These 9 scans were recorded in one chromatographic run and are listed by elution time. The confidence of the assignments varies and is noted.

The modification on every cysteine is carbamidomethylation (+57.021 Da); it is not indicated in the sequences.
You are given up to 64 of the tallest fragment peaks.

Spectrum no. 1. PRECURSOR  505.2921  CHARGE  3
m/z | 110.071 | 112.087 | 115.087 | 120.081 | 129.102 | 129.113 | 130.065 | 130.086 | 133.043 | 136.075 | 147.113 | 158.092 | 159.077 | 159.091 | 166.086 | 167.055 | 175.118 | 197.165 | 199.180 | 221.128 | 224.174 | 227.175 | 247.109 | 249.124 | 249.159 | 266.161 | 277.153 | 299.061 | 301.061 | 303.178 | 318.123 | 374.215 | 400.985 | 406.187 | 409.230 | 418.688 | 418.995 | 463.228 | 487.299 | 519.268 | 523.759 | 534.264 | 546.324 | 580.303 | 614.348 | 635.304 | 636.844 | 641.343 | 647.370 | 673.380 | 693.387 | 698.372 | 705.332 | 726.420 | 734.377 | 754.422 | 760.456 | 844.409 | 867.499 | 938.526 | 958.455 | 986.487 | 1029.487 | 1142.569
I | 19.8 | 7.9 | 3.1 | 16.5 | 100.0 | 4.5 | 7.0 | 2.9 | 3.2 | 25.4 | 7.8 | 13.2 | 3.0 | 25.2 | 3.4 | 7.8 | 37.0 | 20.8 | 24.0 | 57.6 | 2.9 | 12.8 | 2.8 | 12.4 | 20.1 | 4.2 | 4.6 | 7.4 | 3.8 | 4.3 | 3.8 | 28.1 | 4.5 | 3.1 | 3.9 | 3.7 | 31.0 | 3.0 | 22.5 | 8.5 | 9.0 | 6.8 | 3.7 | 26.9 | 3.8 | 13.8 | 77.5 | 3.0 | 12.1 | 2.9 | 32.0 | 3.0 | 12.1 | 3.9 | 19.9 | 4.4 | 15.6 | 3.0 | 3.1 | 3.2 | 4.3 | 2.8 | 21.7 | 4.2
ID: KILIANRGEIACR [99%]
Precursor error: -0.9 ppm
Intensity explained: 32%
Peaks accounted for:
636.844: y(11)++
175.118: y(1)
693.387: y(12)++
580.303: y(10)++
1029.487: y(9)-NH3
158.092: y(1)-NH3
705.332: y(6)
523.759: y(9)++
519.268: y(4)
112.087: immonium R-NH3
129.113: immonium R
958.455: y(8)-NH3
1142.569: y(10)-NH3
318.123: y(2)-NH3
133.043: immonium C(cam)
406.187: y(3)
844.409: y(7)-NH3
224.174: b(2)-H2O

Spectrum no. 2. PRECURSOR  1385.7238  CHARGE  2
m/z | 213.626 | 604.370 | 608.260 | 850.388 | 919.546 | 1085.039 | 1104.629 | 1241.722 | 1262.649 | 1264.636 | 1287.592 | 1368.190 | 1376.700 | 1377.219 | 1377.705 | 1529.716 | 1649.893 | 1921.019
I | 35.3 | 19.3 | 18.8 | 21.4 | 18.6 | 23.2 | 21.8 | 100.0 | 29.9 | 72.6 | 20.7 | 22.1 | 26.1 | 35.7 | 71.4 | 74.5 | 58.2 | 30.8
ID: NKPHCNVGTIGHVDHGKTTLTAALTK [60%]
Peaks accounted for:
1241.722: y(12)
1529.716: b(14)
1264.636: y(24)++
1649.893: y(16)
1377.219: p-NH3++
1921.019: y(19)
1376.700: p-H2O++
850.388: b(7)
604.370: y(6)
608.260: PHCNV internal
919.546: y(9)

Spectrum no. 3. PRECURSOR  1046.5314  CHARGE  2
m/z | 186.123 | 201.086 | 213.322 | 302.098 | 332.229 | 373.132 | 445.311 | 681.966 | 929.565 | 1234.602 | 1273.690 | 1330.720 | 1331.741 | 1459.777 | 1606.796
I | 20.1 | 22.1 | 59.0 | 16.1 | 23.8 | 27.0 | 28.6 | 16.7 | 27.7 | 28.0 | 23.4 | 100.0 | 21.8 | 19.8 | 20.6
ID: IDGEAFEGGSAEGQSLVIGKK [90%]
Precursor error: -0.1 ppm
Intensity explained: 68%
Peaks accounted for:
1330.720: y(14)
445.311: y(4)
929.565: y(9)
373.132: DGEA internal
332.229: y(3)
1273.690: y(13)
201.086: EA internal
186.123: GK internal
1459.777: y(15)
302.098: DGE internal

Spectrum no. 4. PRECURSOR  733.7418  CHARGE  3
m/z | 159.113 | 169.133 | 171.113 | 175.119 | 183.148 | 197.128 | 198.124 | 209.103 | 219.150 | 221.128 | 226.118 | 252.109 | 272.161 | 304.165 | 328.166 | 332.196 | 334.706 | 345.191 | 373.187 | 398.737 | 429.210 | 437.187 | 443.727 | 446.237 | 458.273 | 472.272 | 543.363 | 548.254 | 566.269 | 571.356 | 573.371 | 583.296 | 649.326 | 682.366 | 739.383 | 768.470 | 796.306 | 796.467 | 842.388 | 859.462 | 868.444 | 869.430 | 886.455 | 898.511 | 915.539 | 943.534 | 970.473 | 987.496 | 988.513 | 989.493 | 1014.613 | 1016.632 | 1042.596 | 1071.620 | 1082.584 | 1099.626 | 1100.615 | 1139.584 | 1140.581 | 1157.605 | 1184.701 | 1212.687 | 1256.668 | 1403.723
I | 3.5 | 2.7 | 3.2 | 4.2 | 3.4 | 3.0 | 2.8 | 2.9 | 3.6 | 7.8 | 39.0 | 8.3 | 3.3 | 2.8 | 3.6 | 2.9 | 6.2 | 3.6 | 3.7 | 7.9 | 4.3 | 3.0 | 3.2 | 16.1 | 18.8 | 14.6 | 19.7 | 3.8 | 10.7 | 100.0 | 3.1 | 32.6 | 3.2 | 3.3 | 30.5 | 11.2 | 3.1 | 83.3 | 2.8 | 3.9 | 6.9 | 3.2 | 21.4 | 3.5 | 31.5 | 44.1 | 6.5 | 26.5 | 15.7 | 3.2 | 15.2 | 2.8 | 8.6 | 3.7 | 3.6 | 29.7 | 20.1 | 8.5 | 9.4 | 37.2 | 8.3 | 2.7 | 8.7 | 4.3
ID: RSTILPQFVGLTFGVHNGQK [99%]
Precursor error: +3.4 ppm
Intensity explained: 87%
Peaks accounted for:
571.356: b(5)
796.467: b(7)
943.534: b(8)
226.118: PQ internal
1157.605: y(11)
583.296: y(5)
915.539: a(8)
739.383: y(7)
1099.626: b(10)
987.496: y(9)
886.455: y(8)
543.363: a(5)
458.273: b(4)
446.237: y(4)
1014.613: a(9)
472.272: b(8)++
768.470: a(7)
566.269: y(5)-NH3
1140.581: y(11)-NH3
1256.668: y(12)
1042.596: b(9)
1139.584: y(11)-H2O
252.109: HN internal
398.737: b(7)++
221.128: b(4)-NH3++
970.473: y(9)-NH3
334.706: b(6)++
429.210: y(4)-NH3
1403.723: y(13)
373.187: PQF internal
328.166: b(3)-NH3
1082.584: b(10)-NH3
345.191: b(3)
272.161: GLT internal
682.366: y(6)
171.113: GL internal
443.727: y(8)++
869.430: y(8)-NH3
437.187: HNGQ internal
332.196: y(3)
304.165: FVG internal
198.124: PQ-CO internal
1212.687: b(11)

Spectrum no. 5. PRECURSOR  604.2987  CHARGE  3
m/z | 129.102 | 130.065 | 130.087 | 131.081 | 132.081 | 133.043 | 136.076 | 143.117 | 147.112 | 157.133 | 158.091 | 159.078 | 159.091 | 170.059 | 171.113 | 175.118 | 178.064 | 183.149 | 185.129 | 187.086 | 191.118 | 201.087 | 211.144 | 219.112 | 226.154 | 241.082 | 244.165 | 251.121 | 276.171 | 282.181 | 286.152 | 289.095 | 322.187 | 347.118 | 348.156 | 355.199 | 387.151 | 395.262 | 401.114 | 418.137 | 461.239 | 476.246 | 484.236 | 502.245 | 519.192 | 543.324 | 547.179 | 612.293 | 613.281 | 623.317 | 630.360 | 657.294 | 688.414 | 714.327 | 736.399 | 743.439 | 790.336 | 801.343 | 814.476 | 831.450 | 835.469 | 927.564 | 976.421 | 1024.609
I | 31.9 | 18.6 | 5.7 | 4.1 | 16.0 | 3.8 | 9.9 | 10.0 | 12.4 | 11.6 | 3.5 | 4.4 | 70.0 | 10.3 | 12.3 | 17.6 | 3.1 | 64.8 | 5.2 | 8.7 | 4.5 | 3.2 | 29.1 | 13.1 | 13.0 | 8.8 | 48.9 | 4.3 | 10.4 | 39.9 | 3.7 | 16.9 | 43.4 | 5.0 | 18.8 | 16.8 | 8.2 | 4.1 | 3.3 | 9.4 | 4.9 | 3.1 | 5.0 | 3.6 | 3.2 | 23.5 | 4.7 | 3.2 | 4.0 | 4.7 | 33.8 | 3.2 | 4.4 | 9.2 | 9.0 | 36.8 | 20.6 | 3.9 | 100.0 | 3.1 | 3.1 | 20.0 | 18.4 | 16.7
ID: FKFAEIVWCQEEPK [99%]
Precursor error: -0.9 ppm
Intensity explained: 34%
Peaks accounted for:
159.091: immonium W
244.165: y(2)
129.102: y(1)-H2O
790.336: y(6)
348.156: FAE internal
976.421: y(7)
355.199: y(3)-H2O
226.154: y(2)-H2O
147.112: y(1)
276.171: b(2)
418.137: CQE internal
736.399: b(6)
387.151: QEE internal
130.087: y(1)-NH3
484.236: y(4)-H2O
461.239: FAEI internal
547.179: CQEE internal
623.317: b(5)
613.281: y(5)-NH3
133.043: immonium C(cam)
502.245: y(4)
612.293: y(5)-H2O
835.469: b(7)
476.246: KFAE internal

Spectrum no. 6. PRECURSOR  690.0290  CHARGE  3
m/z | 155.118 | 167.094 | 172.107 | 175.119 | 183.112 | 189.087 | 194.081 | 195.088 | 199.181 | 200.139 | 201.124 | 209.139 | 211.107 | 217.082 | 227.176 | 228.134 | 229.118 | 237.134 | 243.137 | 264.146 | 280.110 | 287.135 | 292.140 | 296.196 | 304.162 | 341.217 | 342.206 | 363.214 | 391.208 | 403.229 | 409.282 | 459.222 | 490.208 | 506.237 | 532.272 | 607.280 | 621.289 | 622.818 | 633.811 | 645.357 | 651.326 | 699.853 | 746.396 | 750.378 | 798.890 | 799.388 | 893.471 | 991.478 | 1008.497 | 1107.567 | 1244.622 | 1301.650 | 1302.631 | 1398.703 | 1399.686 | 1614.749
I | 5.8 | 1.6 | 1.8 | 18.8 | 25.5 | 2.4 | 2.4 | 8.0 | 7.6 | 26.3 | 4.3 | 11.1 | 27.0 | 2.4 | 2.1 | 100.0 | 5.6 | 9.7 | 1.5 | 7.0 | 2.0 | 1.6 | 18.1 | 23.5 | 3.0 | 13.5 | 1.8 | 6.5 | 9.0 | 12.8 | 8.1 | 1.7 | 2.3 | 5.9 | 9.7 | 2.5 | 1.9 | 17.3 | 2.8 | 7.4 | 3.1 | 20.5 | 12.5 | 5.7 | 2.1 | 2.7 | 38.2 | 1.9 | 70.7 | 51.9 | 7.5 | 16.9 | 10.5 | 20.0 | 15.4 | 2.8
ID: LNIIDTPGHVDFTIEVER [99%]
Precursor error: +0.7 ppm
Intensity explained: 82%
Peaks accounted for:
228.134: b(2)
1008.497: y(8)
1107.567: y(9)
893.471: y(7)
211.107: b(2)-NH3
200.139: a(2)
699.853: y(12)++
1398.703: y(12)
175.119: y(1)
292.140: PGH internal
622.818: y(10)++
1301.650: y(11)
341.217: b(3)
403.229: y(3)
746.396: y(6)
209.139: HV-CO internal
532.272: y(4)
237.134: HV internal
391.208: PGHV internal
195.088: GH internal
199.181: II-CO internal
1244.622: y(10)
645.357: y(5)
506.237: PGHVD internal
750.378: y(13)++
229.118: ID internal
201.124: ID-CO internal
651.326: y(11)++
304.162: y(2)
799.388: y(14)-H2O++ isotope
217.082: DT internal
189.087: DT-CO internal
227.176: II internal
798.890: y(14)-H2O++
991.478: y(8)-NH3
287.135: y(2)-NH3
167.094: GH-CO internal

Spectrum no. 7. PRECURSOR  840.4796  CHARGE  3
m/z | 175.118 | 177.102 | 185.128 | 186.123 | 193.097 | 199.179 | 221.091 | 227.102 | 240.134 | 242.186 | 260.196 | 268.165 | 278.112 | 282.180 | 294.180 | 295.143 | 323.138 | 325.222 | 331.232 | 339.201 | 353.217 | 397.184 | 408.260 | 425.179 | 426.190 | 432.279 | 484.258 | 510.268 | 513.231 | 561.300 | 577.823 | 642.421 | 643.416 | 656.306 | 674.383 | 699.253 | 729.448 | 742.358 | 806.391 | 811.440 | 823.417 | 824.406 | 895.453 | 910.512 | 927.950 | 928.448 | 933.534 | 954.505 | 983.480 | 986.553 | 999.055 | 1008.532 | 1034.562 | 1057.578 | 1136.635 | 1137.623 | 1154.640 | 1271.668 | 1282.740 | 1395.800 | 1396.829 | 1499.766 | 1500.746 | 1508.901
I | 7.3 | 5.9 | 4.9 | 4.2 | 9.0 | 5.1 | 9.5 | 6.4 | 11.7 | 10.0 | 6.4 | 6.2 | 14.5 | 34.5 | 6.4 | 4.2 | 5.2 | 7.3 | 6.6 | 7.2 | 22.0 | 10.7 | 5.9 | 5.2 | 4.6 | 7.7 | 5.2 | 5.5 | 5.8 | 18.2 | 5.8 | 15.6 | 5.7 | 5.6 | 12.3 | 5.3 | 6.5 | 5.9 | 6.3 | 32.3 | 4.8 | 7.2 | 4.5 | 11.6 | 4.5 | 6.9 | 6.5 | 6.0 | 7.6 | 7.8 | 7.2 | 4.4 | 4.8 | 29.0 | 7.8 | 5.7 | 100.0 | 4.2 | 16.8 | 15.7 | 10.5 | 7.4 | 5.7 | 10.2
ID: IAPALAMGNSVVLKPAEQSPLTALK [99%]
Precursor error: -0.9 ppm
Intensity explained: 52%
Peaks accounted for:
1154.640: y(11)
282.180: b(3)
1057.578: y(10)
353.217: b(4)
1282.740: y(12)
1395.800: y(13)
642.421: y(6)
674.383: b(14)-H2O++
240.134: APA internal
242.186: y(2)-H2O
1136.635: y(11)-H2O
986.553: y(9)
432.279: y(4)
325.222: a(4)
331.232: y(3)
729.448: y(7)
260.196: y(2)
577.823: y(11)++
513.231: PAEQS internal
1137.623: y(11)-NH3
484.258: PALAM internal
185.128: b(2)
Another precursor seems to contribute: GYGFIQPEEGGNDVFVHISAVER/3 at m/z 840.74, with y(1) 175.118, b(2) 221.091, b(3) 278.112, b(4) 425.179, y(5) 561.300, y(7) 811.440, y(8) 910.512, y(11) 1271.668

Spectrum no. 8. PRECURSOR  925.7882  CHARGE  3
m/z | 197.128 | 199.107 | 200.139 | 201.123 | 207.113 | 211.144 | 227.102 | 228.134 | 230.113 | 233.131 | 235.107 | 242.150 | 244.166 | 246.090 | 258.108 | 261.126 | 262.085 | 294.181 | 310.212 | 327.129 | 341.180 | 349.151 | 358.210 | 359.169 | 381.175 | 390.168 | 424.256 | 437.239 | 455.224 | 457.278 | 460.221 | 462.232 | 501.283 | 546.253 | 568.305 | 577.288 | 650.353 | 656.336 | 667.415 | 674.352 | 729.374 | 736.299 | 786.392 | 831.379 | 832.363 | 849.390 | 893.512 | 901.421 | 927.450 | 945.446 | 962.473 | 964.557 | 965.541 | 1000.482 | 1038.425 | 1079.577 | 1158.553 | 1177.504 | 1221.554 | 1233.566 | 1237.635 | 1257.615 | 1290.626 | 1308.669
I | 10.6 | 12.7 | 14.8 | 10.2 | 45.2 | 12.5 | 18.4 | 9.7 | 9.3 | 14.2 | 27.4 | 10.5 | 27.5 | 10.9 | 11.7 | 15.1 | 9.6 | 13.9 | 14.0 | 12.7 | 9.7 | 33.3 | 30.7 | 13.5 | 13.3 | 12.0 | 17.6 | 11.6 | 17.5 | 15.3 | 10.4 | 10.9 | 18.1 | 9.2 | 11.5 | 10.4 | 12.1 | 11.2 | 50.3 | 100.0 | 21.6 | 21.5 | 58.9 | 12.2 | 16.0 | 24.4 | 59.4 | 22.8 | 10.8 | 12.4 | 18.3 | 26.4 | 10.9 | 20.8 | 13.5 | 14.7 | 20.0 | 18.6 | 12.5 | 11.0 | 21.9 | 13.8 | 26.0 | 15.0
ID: NM[+15.9949]ITGAAQM[+15.9949]DGAILVVSAVDGPMPQTR [90%]
Precursor error: +1.0 ppm
Intensity explained: 15%
Peaks accounted for:
786.392: y(7)
901.421: y(8)
729.374: y(6)
1000.482: y(9)
1158.553: y(11)
501.283: y(4)
1257.615: y(12)
262.085: b(2)

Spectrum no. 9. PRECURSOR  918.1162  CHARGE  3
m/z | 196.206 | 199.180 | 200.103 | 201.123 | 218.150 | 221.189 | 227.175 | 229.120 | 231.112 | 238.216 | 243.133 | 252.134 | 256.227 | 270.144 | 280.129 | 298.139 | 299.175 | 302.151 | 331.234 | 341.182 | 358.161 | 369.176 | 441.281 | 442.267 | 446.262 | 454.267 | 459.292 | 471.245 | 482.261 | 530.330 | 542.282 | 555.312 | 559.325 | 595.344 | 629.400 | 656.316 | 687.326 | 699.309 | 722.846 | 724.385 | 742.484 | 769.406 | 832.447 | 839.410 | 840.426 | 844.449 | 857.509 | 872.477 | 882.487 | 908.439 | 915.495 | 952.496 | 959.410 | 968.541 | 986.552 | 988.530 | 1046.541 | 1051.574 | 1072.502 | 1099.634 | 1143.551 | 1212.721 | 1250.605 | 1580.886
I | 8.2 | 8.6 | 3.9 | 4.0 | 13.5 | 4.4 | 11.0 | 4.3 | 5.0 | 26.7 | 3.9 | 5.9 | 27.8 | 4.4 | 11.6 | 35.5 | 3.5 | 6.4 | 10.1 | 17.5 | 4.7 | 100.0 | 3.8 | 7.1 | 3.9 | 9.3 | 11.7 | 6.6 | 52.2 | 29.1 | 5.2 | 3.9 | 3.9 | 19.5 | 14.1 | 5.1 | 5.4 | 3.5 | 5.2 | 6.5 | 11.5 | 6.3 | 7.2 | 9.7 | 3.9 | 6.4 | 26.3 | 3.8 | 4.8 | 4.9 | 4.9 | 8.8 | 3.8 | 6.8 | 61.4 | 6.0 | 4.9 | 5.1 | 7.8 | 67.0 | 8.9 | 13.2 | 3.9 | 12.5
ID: FPDPGANPYLAFTAMLMAGLDGIQNK [90%]
Precursor error: -4.8 ppm
Intensity explained: 6%
Peaks accounted for:
1143.551: b(11)
1072.502: b(10)
844.449: y(8)
769.406: y(7)-H2O
1046.541: y(10)
915.495: y(9)
559.325: y(5)
959.410: b(9)
699.309: b(7)

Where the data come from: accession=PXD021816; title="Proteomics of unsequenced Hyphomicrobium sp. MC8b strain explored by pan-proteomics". The sample comes from Hyphomicrobium sp. MC8b. For digestion, trypsin was used. These spectra were measured on Q Exactive HF.